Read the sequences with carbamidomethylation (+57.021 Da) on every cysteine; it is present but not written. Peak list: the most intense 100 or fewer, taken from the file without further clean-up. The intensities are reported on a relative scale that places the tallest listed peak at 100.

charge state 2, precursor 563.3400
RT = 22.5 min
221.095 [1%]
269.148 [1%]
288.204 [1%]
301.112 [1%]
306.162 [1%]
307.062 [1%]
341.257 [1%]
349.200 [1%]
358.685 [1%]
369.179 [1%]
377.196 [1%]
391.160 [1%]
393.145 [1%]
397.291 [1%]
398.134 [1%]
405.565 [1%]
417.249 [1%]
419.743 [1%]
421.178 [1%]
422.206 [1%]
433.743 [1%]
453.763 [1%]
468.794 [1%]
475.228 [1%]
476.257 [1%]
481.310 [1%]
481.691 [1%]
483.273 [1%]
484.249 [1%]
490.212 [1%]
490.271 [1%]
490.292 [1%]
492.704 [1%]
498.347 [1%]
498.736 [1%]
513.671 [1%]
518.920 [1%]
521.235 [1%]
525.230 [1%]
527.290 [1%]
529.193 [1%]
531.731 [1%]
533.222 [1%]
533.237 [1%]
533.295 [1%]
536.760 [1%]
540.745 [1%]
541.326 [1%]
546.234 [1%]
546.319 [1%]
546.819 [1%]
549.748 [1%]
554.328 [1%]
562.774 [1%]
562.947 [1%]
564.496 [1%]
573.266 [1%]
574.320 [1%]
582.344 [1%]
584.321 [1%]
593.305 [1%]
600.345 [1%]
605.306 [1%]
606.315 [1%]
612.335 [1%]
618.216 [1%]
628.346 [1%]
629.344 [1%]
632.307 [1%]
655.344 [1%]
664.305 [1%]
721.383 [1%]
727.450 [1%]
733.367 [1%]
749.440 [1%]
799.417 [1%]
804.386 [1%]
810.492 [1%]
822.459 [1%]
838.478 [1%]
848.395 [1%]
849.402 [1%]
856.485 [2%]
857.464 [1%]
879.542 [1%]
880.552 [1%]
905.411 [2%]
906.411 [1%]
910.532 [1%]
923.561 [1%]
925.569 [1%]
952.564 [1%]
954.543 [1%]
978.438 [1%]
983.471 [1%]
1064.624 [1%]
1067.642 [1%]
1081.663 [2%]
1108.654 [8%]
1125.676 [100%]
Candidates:
1) RLEQTPLIR | 90%
Calculated monoisotopic mass: 1124.6666 Da; Intensity explained: 72%; Bonds covered: 5 of 8; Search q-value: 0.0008; From protein: 3-oxoacyl-ACP synthase (CCNA_00907, A0A0H3C839); Location: 43-51; Protein's organism: Caulobacter vibrioides; Observed mass: 1124.665 Da; Stretches of unproven order: R1-L2, P6-L7, I8-R9
Peak labels: 288.20 y2; 498.35 y4; 727.45 y6; 856.49 y7; 527.29 b4; 628.35 b5; 838.48 b7; 419.74 b7(2+); 481.31 y4-NH3; 952.56 y8-NH3; 306.16 b5-NH3(2+); 600.35 a5; 554.33 p-H2O(2+); 1125.68 p
Another precursor seems to contribute: GYGDQDLAMR/2 at m/z 563.25, with 377.20 y3; 605.31 y5; 733.37 y6; 848.40 y7; 905.41 y8

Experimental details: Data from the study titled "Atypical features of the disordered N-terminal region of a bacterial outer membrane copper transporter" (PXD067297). Organism of origin: Caulobacter vibrioides NA1000. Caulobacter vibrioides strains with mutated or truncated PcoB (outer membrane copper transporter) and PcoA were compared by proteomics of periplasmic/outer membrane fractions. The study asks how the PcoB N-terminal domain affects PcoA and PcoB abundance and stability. The sample: strain: NA1000; medium: PYE. Digest: trypsin. These spectra were measured on timsTOF Pro.